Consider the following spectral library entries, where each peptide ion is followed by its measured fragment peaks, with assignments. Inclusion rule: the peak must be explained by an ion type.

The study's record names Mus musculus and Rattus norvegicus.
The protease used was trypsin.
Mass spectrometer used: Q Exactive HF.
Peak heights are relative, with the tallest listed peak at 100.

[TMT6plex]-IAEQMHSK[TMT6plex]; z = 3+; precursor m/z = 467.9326
230.169  100 "cleaved tag"; 110.071  84 "Imm-H"; 463.305  78 "y2"; 671.389  52 "b4";
543.331  43 "b3"; 414.289  40 "b2"; 343.252  39 "b1"; 376.273  32 "y1";
802.428  25 "b5"; 600.364  21 "y3"; 315.257  21 "a1"; 515.337  15 "a3";
300.685  14 "y3^2"; 461.929  12 "p-H2O^3"; 643.394  11 "a4"; 386.295  7 "a2";
291.680  7 "y3-H2O^2"; 774.436  4 "a5"; 421.722  3 "y5-NH3^2"; 470.248  3 "b6^2";
582.355  3 "y3-H2O"; 269.105  2 "internal-MH"
Posterior probability: 0.99

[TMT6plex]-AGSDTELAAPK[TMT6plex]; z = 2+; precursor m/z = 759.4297
473.326  100 "y2"; 230.169  79 "cleaved tag"; 560.285  64 "b4"; 1045.530  49 "b9";
790.374  40 "b6"; 974.492  37 "b8"; 301.205  25 "b1"; 903.460  23 "b7";
958.569  21 "y7"; 273.211  19 "a1"; 762.377  19 "a6"; 376.274  18 "y1";
544.362  18 "y3"; 615.399  16 "y4"; 661.331  12 "b5"; 445.258  7 "b3";
750.422  7 "p-H2O^2"; 358.227  6 "b2"; 728.479  6 "y5"; 1217.644  5 "y10";
875.459  5 "a7"; 231.096  5 "internal-TE"; 417.264  4 "a3"
Posterior probability: 0.99